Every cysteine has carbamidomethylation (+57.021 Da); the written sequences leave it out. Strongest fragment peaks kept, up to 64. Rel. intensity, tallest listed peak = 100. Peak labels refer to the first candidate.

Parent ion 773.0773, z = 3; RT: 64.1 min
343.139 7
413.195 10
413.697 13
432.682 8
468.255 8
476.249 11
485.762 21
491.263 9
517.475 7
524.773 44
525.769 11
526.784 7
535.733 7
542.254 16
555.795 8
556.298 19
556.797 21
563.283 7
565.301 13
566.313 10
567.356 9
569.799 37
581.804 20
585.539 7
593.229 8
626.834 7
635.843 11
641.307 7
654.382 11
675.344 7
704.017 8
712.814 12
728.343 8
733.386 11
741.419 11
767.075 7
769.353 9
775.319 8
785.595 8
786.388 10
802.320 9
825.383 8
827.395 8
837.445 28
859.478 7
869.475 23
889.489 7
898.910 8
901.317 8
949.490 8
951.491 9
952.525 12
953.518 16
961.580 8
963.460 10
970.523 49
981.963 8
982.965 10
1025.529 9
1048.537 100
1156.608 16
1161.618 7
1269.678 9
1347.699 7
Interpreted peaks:
| m/z | ion |
|---|---|
| 542.254 | y4+ |
| 837.445 | y7+ +PVV |
| 951.491 | y8+ +N |
| 476.249 | y8++ |
| 1048.537 | y9+ +P |
| 524.773 | y9++ |
| 1161.618 | y10+ +L |
| 1347.699 | y11+ +W |
| 567.356 | b5+ |
| 654.382 | b6+ +S |
| 741.419 | b7+ +S |
| 869.475 | b8+ +Q |
| 970.523 | b9+ +T |
| 485.762 | b9++ |
| 1156.608 | b10+ +W |
| 1269.678 | b11+ +L |
| 952.525 | b9-H2O+ |
| 569.799 | b10-H2O++ |
| 626.834 | b11-NH3++ |
| 767.075 | precursor-H2O+++ |
Leading candidate: RTPVLSSQTWLPNPVVYMTK - 99%
Molecular formula: C106H169N27O29S | Backbone bonds with an ion: 10 of 19 | Neutral mass: 2316.210 Da | Stretches of unproven order: R1-L5, P14-V16, Y17-K20

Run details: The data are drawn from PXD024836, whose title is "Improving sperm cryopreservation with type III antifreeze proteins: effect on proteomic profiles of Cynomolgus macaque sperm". Conditions of this sample: organism: Macaca fascicularis; material: sperm. enzyme=trypsin. Data acquired on timsTOF Pro.